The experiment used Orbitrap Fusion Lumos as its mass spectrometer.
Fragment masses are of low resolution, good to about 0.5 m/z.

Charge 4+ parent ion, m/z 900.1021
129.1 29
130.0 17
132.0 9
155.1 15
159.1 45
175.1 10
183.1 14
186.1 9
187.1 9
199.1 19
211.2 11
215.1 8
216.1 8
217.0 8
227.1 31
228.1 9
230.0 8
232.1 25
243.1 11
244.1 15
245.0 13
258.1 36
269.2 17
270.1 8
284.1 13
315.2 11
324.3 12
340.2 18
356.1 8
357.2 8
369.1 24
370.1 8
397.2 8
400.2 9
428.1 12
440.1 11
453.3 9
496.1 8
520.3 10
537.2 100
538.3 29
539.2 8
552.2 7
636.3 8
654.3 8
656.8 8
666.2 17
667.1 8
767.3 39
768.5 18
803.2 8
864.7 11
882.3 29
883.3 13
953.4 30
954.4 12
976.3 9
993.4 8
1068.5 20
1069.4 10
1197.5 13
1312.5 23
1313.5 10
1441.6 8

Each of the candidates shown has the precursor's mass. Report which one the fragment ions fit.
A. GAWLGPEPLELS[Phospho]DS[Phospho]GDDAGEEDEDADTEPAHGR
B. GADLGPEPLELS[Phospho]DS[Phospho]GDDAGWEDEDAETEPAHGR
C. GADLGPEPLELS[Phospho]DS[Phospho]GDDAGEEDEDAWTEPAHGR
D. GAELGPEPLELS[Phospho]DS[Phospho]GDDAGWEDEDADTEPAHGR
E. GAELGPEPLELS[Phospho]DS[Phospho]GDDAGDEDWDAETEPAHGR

D, sequence GAELGPEPLELS[Phospho]DS[Phospho]GDDAGWEDEDADTEPAHGR. The b and y ions that match come to 21 for A, 13 for B, 14 for C, 23 for D and 14 for E.

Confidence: secure
Peak labels:
* 129.1 = b2
* 159.1 = immonium W
* 175.1 = y1
* 186.1 = b4^2
* 215.1 = y2-NH3
* 230.0 = a3
* 232.1 = y2
* 258.1 = b3
* 269.2 = y5^2
* 369.1 = y3
* 370.1 = y3 M+1
* 400.2 = a5
* 428.1 = b5
* 440.1 = y4
* 520.3 = y5-NH3
* 537.2 = y5
* 538.3 = y5 M+1
* 636.3 = b7-H2O
* 654.3 = b7
* 656.8 = y12^2 or y18-H2O^3
* 666.2 = y6
* 667.1 = y6 M+1
* 767.3 = y7
* 768.5 = y7 M+1
* 864.7 = b16^2
* 882.3 = y8
* 883.3 = y8 M+1
* 953.4 = y9
* 954.4 = y9 M+1
* 1068.5 = y10
* 1069.4 = y10 M+1
* 1197.5 = y11
* 1312.5 = y12
* 1313.5 = y12 M+1
* 1441.6 = y13